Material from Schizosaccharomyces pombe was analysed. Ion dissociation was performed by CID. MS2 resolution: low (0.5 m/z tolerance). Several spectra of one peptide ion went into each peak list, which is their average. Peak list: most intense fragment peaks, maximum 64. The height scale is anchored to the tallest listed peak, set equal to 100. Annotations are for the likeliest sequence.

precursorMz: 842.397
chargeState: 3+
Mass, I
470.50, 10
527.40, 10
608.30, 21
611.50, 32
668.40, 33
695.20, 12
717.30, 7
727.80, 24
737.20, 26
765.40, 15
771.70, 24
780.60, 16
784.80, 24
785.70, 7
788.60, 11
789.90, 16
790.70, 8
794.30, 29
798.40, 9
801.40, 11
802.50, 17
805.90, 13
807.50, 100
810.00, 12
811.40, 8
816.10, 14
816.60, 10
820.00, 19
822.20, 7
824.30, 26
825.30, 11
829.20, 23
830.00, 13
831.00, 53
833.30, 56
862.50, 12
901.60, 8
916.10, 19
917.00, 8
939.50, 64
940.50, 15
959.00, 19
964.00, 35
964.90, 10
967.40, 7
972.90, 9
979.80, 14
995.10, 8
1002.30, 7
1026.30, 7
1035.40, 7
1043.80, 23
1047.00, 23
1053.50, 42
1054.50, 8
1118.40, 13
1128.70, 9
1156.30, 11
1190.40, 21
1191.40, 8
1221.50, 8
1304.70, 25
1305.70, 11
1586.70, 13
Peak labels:
mz,ion
608.30,y6
939.50,y9
470.50,y9^2+
1053.50,y10
527.40,y10^2+
1221.50,y12
611.50,y12^2+
668.40,y13^2+
862.50,y16^2+
964.00,y18^2+
1043.80,y20^2+
1156.30,y22^2+
802.50,b8
1304.70,b12
737.20,b14^2+
1586.70,b15
916.10,b17^2+
833.30,b16-H2O^2+
940.50,y9 iso1
1054.50,y10 iso1
1305.70,b12 iso1
Peptide: LTPQGTGFDC[+57.0215]INPANPFSPGYSGK (90%)
Chemical formula: C112H165N29O36S | Matched intensity: 41% | Protein: Probable serine/threonine-protein kinase C70.05c (SPCC70.05c, O74526)